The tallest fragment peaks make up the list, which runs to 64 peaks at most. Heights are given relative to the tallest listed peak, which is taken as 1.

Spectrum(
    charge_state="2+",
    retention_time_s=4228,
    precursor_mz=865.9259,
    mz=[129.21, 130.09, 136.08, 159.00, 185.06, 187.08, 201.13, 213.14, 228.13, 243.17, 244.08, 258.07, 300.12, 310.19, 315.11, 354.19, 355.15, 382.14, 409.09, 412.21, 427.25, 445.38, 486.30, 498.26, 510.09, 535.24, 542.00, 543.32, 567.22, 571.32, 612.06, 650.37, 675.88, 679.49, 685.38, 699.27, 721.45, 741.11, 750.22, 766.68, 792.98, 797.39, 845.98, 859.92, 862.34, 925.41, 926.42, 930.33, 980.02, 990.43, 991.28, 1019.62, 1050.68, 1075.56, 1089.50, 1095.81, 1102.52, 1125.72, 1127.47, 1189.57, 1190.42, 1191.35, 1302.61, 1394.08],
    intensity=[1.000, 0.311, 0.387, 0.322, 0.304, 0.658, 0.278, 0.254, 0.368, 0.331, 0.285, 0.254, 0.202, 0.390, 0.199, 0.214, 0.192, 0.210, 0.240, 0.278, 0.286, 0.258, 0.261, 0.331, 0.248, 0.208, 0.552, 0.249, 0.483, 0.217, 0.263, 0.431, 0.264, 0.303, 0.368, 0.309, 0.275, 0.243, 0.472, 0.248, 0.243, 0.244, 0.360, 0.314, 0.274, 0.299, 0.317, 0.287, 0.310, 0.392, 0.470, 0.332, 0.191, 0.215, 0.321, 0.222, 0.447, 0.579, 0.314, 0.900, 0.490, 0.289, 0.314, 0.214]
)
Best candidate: DAAGNLSIQFM[+15.9949]GTVYK
Probability correct: 99%
Formula: C76H119N19O25S
Backbone bonds with an ion: 9 of 15
Protein: Propionyl-CoA carboxylase alpha chain, mitochondrial (pcca.L, A0A1L8HH71)
Taxon: Xenopus laevis
Observed mass: 1729.837 Da
Assignments:
136.08: imm(Y)
159.00: a2+
187.08: b2+
258.07: b3+
310.19: y2+
315.11: b4+
409.09: y3+
412.21: b5-NH3+
486.30: y8-H2O++
567.22: y5+
1102.52: y9+
1189.57: y10+
1190.42: y10+ M+1
1302.61: y11+

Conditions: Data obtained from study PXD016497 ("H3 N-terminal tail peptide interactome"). Organism of origin: Xenopus laevis. Sample details: material: egg extract; extract: biotinylated H3.3 N-terminal tail peptide pull-down, streptavidin beads. The digest was prepared with trypsin. MS/MS on Orbitrap Fusion, fragmentation by HCD. Fragment masses are of low resolution, good to about 0.5 m/z.